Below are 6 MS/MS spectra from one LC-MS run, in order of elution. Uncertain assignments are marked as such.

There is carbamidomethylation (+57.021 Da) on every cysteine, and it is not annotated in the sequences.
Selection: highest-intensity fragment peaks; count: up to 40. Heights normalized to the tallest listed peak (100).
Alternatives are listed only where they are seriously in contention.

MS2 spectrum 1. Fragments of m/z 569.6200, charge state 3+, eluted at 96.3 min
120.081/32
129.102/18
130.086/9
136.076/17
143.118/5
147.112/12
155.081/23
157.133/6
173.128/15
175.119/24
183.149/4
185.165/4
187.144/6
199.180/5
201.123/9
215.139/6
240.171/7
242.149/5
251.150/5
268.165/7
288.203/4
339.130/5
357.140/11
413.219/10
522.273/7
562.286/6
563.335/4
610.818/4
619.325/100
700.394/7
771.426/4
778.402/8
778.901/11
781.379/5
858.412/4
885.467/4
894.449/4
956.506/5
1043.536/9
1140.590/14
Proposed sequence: DSPGIPPSANAHQLFR (0.99)
Peak assignments: 175.119 y1+, 563.335 y4+, 700.394 y5+, 771.426 y6+, 885.467 y7+, 956.506 y8+, 1043.536 y9+, 522.273 y9++, 1140.590 y10+, 619.325 y11++, 357.140 b4+, 562.286 y10-NH3++, 610.818 y11-NH3++, 339.130 b4-H2O+, 155.081 PG internal, 242.149 QL internal, 268.165 PGI internal, 120.081 immonium F

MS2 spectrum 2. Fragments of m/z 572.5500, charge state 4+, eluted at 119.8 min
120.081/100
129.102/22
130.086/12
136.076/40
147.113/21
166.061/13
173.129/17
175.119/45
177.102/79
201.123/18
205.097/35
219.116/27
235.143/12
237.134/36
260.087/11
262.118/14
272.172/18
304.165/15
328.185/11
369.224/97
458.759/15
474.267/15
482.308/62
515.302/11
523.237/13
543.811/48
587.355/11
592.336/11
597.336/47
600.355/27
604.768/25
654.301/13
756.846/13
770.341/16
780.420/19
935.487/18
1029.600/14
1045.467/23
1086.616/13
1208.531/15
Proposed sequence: VHAQRPNLIGLTSGDMDLPPR (0.99)
Peak assignments: 175.119 y1+, 272.172 y2+, 369.224 y3+, 482.308 y4+, 597.336 y5+, 237.134 b2+, 592.336 b5+, 458.759 b8++, 1029.600 b9+, 515.302 b9++, 1086.616 b10+, 543.811 b10++, 600.355 b11++, 780.420 b15++, 260.087 SGD internal

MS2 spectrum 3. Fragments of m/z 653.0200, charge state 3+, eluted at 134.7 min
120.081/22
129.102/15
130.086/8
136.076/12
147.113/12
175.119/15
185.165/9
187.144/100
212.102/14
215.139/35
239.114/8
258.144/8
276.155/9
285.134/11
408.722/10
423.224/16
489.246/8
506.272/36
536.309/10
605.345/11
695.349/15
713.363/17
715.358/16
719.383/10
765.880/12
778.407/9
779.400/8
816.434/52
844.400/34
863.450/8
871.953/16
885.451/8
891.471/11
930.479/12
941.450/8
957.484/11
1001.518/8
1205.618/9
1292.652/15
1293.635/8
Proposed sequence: TLIVTHSN[Deamidated]QALNQLFEK (0.40); or TLIVTHSNQ[Deamidated]ALNQLFEK (0.35); or TLIVTHSNQALN[Deamidated]QLFEK (0.10); or TLIVTHSNQALNQ[Deamidated]LFEK (0.10)
These differ only in where the modification sits.
Peak assignments for the first candidate: 147.113 y1+, 276.155 y2+, 423.224 y3+, 536.309 y4+, 778.407 y6+, 1205.618 y10+, 1292.652 y11+, 715.358 y12++, 765.880 y13++, 871.953 y15++, 215.139 b2+, 129.102 y1-H2O+, 130.086 y1-NH3+, 258.144 y2-H2O+, 863.450 y15-NH3++, 187.144 a2+, 239.114 TH internal, 120.081 immonium F

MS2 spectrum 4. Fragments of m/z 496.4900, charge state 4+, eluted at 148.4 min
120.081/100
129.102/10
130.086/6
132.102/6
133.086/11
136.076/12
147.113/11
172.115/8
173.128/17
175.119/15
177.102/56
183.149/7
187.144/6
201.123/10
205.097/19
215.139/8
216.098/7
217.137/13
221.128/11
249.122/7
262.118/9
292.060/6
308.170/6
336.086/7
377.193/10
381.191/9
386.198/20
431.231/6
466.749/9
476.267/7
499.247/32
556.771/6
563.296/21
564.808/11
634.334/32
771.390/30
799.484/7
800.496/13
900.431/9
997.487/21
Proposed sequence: GFGFITFTN[Deamidated]PEHASVAMR (0.95)
Peak assignments: 175.119 y1+, 377.193 y3+, 476.267 y4+, 563.296 y5+, 634.334 y6+, 771.390 y7+, 386.198 y7++, 900.431 y8+, 997.487 y9+, 499.247 y9++, 205.097 b2+, 262.118 b3+, 177.102 a2+, 187.144 IT-CO internal, 215.139 IT internal, 221.128 TF-CO internal, 249.122 TF internal, 120.081 immonium F

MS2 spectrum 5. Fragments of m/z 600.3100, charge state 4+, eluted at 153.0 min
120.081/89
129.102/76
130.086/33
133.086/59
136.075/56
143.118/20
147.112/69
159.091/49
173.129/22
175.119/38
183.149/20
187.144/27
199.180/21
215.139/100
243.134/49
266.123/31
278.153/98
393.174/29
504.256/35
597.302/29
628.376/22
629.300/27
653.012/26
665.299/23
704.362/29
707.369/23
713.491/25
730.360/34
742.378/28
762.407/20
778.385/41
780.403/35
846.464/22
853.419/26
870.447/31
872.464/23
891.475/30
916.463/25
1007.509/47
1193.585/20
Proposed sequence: LEAQHQALVTLWHQLHVDMK isolated at M+1 (0.85)
Peak assignments: 147.112 y1+, 278.153 y2+, 393.174 y3+, 629.300 y5+, 742.378 y6+, 870.447 y7+, 1007.509 y8+, 504.256 y8++, 1193.585 y9+, 597.302 y9++, 704.362 y11++, 243.134 b2+, 778.385 b7+, 891.475 b8+, 707.369 b18+++, 129.102 y1-H2O+, 130.086 y1-NH3+, 853.419 y7-NH3+, 215.139 a2+, 266.123 QH internal, 159.091 immonium W

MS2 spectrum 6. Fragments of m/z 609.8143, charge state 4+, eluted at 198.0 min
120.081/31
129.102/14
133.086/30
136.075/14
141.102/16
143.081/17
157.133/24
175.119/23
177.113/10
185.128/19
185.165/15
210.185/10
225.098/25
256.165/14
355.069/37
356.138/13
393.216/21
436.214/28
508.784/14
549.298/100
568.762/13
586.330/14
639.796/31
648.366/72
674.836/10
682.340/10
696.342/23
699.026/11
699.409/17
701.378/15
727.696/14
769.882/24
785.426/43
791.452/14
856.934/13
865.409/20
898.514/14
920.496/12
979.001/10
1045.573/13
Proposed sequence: [Carbamyl]-VISHMLSSHGGEIFLHVLSSSR (0.99)
Peak assignments: 175.119 y1+, 436.214 y4+, 549.298 y5+, 648.366 y6+, 785.426 y7+, 393.216 y7++, 898.514 y8+, 1045.573 y9+, 701.378 y13++, 856.934 y16++, 979.001 y18++, 727.696 y20+++, 143.081 b1+, 256.165 b2+, 639.796 b12++, 696.342 b13++, 225.098 SH internal, 356.138 SHM internal, 120.081 immonium F

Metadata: The sample originates from Homo sapiens. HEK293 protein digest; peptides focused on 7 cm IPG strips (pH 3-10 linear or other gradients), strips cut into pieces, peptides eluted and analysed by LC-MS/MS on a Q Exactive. Conditions of this sample: run type: fraction series; strain: HEK293; material: cells; dose: 250 µg peptide; fraction: 06. Proteolytic enzyme: trypsin. Fragmentation mode: HCD.